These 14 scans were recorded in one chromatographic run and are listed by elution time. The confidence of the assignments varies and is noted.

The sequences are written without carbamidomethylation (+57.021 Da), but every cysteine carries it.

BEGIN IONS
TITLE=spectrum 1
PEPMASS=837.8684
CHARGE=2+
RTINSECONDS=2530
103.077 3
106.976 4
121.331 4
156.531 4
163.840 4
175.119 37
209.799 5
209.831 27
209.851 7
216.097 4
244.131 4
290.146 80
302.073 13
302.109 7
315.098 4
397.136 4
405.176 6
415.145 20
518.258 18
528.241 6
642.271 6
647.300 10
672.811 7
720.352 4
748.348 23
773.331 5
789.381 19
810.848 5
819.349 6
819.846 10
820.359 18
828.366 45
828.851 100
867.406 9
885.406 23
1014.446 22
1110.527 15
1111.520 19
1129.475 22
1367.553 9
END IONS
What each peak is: [(175.119, "y1"), (290.146, "y2"), (405.176, "y3"), (518.258, "y4"), (647.300, "y5"), (748.348, "y6"), (885.406, "y7"), (1014.446, "y8"), (1129.475, "y9"), (773.331, "y13^2"), (216.097, "b2"), (415.145, "b4-NH3"), (642.271, "b6-H2O"), (1367.553, "b12-NH3"), (828.366, "p-H2O^2"), (828.851, "p-NH3^2")]
Hits:
- QSDTLDEHTEIDDR picked at isotope +1 | 0.99

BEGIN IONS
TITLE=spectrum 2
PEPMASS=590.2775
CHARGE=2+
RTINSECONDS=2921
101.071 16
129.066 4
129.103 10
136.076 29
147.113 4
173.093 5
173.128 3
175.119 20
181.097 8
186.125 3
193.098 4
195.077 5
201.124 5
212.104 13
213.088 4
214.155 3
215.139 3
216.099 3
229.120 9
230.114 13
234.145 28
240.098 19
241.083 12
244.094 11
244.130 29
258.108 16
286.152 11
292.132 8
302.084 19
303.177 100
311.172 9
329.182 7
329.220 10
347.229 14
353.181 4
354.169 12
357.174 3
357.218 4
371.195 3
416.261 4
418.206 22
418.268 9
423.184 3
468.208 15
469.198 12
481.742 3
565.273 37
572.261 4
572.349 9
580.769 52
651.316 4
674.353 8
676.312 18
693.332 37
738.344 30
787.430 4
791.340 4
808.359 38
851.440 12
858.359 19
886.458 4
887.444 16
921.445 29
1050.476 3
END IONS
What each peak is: [(175.119, "y1"), (303.177, "y2"), (418.206, "y3"), (565.273, "y4"), (693.332, "y5"), (808.359, "y6"), (921.445, "y7"), (1050.476, "y8"), (258.108, "b2"), (371.195, "b3"), (286.152, "y2-NH3"), (676.312, "y5-NH3"), (791.340, "y6-NH3"), (240.098, "b2-H2O"), (241.083, "b2-NH3"), (353.181, "b3-H2O"), (354.169, "b3-NH3"), (468.208, "b4-H2O"), (469.198, "b4-NH3"), (858.359, "b7-H2O"), (101.071, "a1"), (230.114, "a2"), (580.769, "p-H2O^2"), (201.124, "int. LD-CO"), (216.099, "int. DQ-CO"), (229.120, "int. LD"), (244.094, "int. DQ"), (357.174, "int. LDQ")]
Hits:
- QELDQFDQR picked at isotope +1 | 0.99

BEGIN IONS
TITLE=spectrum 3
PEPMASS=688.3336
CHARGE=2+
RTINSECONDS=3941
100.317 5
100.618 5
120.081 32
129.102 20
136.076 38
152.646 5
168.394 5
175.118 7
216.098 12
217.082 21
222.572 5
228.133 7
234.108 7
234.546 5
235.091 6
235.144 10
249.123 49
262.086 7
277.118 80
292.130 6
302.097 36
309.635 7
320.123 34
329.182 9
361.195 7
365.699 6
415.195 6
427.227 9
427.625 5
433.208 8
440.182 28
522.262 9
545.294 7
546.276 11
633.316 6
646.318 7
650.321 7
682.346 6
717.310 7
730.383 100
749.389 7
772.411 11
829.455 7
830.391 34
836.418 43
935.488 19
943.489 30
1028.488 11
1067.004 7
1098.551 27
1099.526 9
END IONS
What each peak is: [(522.262, "y4"), (650.321, "y5"), (749.389, "y6"), (836.418, "y7"), (935.488, "y8"), (1098.551, "y9"), (277.118, "b2"), (440.182, "b3"), (1099.526, "b9"), (129.102, "y1-H2O"), (249.123, "a2"), (228.133, "int. VQ"), (120.081, "imm F"), (136.076, "imm Y")]
Hits:
- FEYVSVQVM(+15.99)EK picked at isotope +1 | 0.99

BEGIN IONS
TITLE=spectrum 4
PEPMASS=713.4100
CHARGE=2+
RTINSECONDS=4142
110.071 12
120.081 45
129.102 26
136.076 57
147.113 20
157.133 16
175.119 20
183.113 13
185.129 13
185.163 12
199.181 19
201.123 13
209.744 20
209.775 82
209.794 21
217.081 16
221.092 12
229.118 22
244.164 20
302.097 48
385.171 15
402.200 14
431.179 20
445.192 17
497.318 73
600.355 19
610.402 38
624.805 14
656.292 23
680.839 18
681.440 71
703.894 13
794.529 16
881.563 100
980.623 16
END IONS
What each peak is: [(147.113, "y1"), (244.164, "y2"), (497.318, "y4"), (610.402, "y5"), (681.440, "y6"), (794.529, "y7"), (881.563, "y8"), (980.623, "y9"), (229.118, "b2"), (445.192, "b4"), (129.102, "y1-H2O"), (201.123, "a2"), (157.133, "int. LA-CO"), (185.129, "int. LA"), (217.081, "int. SE"), (431.179, "int. DSEV")]
Hits:
- IDSEVSLALPRPK picked at isotope +1 | 0.99

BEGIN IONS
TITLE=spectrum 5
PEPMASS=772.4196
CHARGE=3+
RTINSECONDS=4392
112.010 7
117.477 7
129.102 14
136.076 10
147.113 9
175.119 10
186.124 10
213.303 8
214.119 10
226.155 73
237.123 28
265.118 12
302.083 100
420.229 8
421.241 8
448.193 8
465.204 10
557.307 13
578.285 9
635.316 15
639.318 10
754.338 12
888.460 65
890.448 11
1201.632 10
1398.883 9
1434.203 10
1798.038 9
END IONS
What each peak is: [(175.119, "y1"), (635.316, "y5"), (888.460, "y8"), (557.307, "y10^2"), (265.118, "b2"), (465.204, "b4"), (578.285, "b5"), (1201.632, "b11"), (237.123, "a2"), (136.076, "imm Y")]
Hits:
- TYEAIVKGEPIPKPGVPESFR picked at isotope +1 | 0.90

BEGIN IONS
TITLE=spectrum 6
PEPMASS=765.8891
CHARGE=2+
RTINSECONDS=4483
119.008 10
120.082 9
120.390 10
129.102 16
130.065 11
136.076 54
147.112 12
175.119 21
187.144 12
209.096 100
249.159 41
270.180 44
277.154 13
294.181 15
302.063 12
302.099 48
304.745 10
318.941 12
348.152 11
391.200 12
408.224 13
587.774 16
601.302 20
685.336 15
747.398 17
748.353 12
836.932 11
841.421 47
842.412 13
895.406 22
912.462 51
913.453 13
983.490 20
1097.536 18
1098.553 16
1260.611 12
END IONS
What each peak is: [(147.112, "y1"), (294.181, "y2"), (408.224, "y3"), (685.336, "y5"), (841.421, "y7"), (912.462, "y8"), (983.490, "y9"), (1097.536, "y10"), (1260.611, "y11"), (270.180, "b3"), (277.154, "y2-NH3"), (391.200, "y3-NH3"), (601.302, "b6-NH3"), (129.102, "a2"), (120.082, "imm F"), (136.076, "imm Y")]
Hits:
- GVIYNAAGVNYNFK picked at isotope +1 | 0.99

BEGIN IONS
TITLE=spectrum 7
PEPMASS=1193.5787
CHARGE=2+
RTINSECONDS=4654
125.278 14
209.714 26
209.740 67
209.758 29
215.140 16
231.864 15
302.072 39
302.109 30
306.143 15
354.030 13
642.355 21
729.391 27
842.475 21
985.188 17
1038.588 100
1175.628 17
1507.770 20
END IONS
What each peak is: [(642.355, "y6"), (729.391, "y7"), (842.475, "y8"), (1038.588, "y10"), (1507.770, "y14")]
Hits:
- DAGATEVYACATHPVLSGPAIER picked at isotope +1 | 0.60

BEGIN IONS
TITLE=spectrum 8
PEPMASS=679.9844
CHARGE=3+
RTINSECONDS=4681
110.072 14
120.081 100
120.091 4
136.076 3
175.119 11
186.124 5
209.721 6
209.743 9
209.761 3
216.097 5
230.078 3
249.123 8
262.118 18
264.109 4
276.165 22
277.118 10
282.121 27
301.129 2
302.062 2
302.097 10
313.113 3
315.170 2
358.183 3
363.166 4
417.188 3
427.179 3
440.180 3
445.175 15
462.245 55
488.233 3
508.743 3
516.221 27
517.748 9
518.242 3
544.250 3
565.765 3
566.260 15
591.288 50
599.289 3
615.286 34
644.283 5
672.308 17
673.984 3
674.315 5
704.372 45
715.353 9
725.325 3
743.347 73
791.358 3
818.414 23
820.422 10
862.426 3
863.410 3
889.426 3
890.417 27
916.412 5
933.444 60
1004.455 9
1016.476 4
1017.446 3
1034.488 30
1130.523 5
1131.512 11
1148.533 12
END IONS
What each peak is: [(175.119, "y1"), (276.165, "y2"), (462.245, "y3"), (591.288, "y4"), (704.372, "y5"), (818.414, "y6"), (933.444, "y7"), (1034.488, "y8"), (517.748, "y8^2"), (1148.533, "y9"), (282.121, "b3"), (516.221, "b5"), (615.286, "b6"), (672.308, "b7"), (743.347, "b8"), (890.417, "b9"), (1004.455, "b10"), (916.412, "y7-NH3"), (1016.476, "y8-H2O"), (508.743, "y8-H2O^2"), (1130.523, "y9-H2O"), (1131.512, "y9-NH3"), (565.765, "y9-H2O^2"), (566.260, "y9-NH3^2"), (264.109, "b3-H2O"), (544.250, "b11-H2O^2"), (715.353, "a8"), (673.984, "p-H2O^3"), (674.315, "p-NH3^3"), (216.097, "int. NT"), (230.078, "int. N(+0.98)N"), (262.118, "int. FN"), (301.129, "int. HY"), (363.166, "int. FNT"), (110.072, "imm H"), (120.081, "imm F"), (136.076, "imm Y")]
Hits:
- SGHYAVGAFNTN(+0.98)NLEWTR | 0.95

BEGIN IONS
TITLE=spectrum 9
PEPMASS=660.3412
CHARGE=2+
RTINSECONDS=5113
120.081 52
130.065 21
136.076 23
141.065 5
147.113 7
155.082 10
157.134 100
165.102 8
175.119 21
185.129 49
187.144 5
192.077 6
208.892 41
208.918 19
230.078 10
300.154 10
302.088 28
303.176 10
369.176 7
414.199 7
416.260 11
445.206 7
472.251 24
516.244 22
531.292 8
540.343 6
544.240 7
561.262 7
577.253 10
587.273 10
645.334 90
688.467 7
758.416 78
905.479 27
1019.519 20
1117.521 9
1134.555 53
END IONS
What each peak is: [(175.119, "y1"), (303.176, "y2"), (416.260, "y3"), (531.292, "y4"), (645.334, "y5"), (758.416, "y6"), (905.479, "y7"), (1019.519, "y8"), (1134.555, "y9"), (185.129, "b2"), (300.154, "b3"), (414.199, "b4"), (561.262, "b5"), (1117.521, "y9-NH3"), (544.240, "b5-NH3"), (157.134, "a2"), (230.078, "int. DN"), (120.081, "imm F")]
Hits:
- ALDNFINDIQR picked at isotope +1 | 0.99

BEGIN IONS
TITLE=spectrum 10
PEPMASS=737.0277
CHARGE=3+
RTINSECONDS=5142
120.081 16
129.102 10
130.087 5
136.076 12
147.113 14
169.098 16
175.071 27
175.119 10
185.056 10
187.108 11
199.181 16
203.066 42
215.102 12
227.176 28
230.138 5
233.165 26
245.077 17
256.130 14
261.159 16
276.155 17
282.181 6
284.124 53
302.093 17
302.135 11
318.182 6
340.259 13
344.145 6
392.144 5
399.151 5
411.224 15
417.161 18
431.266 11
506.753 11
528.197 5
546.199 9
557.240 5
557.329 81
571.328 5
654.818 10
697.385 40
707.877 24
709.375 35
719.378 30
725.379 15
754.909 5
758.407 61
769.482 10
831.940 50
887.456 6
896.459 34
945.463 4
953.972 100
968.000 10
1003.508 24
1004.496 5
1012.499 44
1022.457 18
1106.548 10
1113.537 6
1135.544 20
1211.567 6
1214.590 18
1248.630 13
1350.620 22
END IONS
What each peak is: [(147.113, "y1"), (276.155, "y2"), (557.329, "y5"), (769.482, "y7"), (571.328, "y10^2"), (707.877, "y13^2"), (758.407, "y14^2"), (831.940, "y15^2"), (896.459, "y16^2"), (953.972, "y17^2"), (1003.508, "y18^2"), (203.066, "b2"), (302.135, "b3"), (417.161, "b4"), (546.199, "b5"), (129.102, "y1-H2O"), (130.087, "y1-NH3"), (887.456, "y16-H2O^2"), (945.463, "y17-NH3^2"), (185.056, "b2-H2O"), (284.124, "b3-H2O"), (399.151, "b4-H2O"), (528.197, "b5-H2O"), (175.071, "a2"), (169.098, "int. PA"), (187.108, "int. SV"), (215.102, "int. VD"), (245.077, "int. DE"), (282.181, "int. PAL"), (344.145, "int. VDE"), (392.144, "int. DEF"), (411.224, "int. PALE"), (120.081, "imm F")]
Hits:
- DSVDEFTSADRTDLVPALEK picked at isotope +1 | 0.99

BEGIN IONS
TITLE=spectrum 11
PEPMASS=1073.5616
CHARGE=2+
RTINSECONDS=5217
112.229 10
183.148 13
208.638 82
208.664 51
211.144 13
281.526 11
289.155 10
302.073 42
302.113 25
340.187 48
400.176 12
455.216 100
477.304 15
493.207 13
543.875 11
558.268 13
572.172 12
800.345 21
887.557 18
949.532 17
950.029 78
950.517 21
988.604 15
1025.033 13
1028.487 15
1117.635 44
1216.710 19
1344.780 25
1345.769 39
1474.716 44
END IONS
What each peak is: [(477.304, "y4"), (887.557, "y8"), (988.604, "y9"), (1117.635, "y10"), (1216.710, "y11"), (1344.780, "y12"), (949.532, "y17^2"), (800.345, "b7"), (340.187, "int. PLE"), (455.216, "int. PLED"), (950.029, "y17^2 13C")]
Hits:
- DMPLEDVQVETPITVTTKK picked at isotope +2 | 0.90

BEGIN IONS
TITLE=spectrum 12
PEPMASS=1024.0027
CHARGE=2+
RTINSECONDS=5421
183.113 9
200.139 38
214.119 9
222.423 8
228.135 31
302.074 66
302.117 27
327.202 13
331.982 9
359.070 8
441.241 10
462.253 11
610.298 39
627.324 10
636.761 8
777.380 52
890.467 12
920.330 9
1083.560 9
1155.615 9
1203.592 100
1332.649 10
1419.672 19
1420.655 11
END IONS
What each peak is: [(462.253, "y4"), (777.380, "y7"), (890.467, "y8"), (1203.592, "y11"), (1332.649, "y12"), (1419.672, "y13"), (228.135, "b2"), (327.202, "b3"), (441.241, "b4"), (627.324, "b5"), (610.298, "b5-NH3"), (200.139, "a2"), (214.119, "int. VN")]
Hits:
- QVVNWSEPSELPSMDISK picked at isotope +1 | 0.99

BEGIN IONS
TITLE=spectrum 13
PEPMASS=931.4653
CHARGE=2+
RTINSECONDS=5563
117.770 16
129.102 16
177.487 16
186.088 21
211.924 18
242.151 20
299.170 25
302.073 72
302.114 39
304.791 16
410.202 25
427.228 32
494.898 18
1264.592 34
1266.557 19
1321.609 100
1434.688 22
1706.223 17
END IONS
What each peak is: [(1264.592, "y10"), (1321.609, "y11"), (1434.688, "y12"), (186.088, "b2"), (299.170, "b3"), (427.228, "b5"), (129.102, "y1-H2O"), (410.202, "b5-NH3"), (242.151, "int. ALG")]
Hits:
- NALGAIGPLDEEYLEEK picked at isotope +1 | 0.90

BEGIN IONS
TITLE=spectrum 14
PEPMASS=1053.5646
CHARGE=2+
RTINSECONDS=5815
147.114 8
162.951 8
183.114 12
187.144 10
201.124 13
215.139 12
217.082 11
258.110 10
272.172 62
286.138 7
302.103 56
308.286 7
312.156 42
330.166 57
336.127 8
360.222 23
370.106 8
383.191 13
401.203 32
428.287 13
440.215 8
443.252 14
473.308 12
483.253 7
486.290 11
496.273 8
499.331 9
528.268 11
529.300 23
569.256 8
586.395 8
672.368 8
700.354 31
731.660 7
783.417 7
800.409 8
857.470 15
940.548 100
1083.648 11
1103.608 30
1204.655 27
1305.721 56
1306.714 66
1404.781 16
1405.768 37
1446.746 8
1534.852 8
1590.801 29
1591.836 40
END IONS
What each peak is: [(147.114, "y1"), (360.222, "y3"), (473.308, "y4"), (586.395, "y5"), (940.548, "y8"), (1103.608, "y9"), (1204.655, "y10"), (1305.721, "y11"), (1404.781, "y12"), (201.124, "b2"), (330.166, "b3"), (443.252, "b4"), (700.354, "b7"), (183.114, "b2-H2O"), (312.156, "b3-H2O"), (496.273, "b5-H2O"), (217.082, "int. SE"), (258.110, "int. QE"), (401.203, "int. SELA"), (1306.714, "y11 13C")]
Hits:
- LSELAGEVTTYPQELINVK picked at isotope +2 | 0.99

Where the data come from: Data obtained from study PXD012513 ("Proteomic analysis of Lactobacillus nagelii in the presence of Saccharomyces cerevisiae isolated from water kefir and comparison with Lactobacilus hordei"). Sample conditions: organism: Liquorilactobacillus hordei; strain: TMW 1.1822; material: whole culture cells; treatment: none (single culture); time: 10 hour; medium: water kefir medium. The digesting enzyme was trypsin. Instrument: Q Exactive HF; fragmentation: HCD.